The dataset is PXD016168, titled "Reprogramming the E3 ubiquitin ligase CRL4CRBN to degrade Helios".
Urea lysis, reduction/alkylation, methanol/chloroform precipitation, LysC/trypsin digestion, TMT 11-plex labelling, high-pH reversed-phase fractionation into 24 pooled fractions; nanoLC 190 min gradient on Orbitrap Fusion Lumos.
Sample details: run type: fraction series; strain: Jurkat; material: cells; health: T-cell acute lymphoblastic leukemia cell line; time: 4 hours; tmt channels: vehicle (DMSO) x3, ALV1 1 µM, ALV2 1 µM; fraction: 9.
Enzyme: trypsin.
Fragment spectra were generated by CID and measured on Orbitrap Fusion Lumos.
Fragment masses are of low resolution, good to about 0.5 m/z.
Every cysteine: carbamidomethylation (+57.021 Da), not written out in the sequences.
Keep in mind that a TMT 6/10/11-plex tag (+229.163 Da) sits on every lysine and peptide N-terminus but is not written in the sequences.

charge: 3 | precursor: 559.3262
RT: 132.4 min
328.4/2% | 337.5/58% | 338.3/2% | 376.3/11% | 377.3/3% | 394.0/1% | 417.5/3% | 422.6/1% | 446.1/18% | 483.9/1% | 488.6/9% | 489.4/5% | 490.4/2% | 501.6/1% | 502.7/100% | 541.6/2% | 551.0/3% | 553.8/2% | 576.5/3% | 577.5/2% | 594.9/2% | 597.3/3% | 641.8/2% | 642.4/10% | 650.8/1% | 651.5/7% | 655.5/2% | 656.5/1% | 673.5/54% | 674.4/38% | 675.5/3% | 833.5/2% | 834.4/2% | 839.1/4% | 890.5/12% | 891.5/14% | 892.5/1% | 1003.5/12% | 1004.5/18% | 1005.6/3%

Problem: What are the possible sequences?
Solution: MMQGGVGIPSIK
Assignment confidence: 99%

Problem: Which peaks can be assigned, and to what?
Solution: 376.3: y1; 576.5: y3; 673.5: y4; 337.5: y4 2+; 833.5: b6; 417.5: b6 2+; 890.5: b7; 446.1: b7 2+; 1003.5: b8; 502.7: b8 2+; 551.0: b9 2+; 641.8: b11-H2O 2+; 377.3: y1 iso1; 577.5: y3 iso1

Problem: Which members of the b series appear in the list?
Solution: b6, b7, b8 and b9.

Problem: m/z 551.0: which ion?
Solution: The peak at m/z 551.0 is assigned to b9 2+, which represents the first 9 residues (MMQGGVGIP), charge 2+.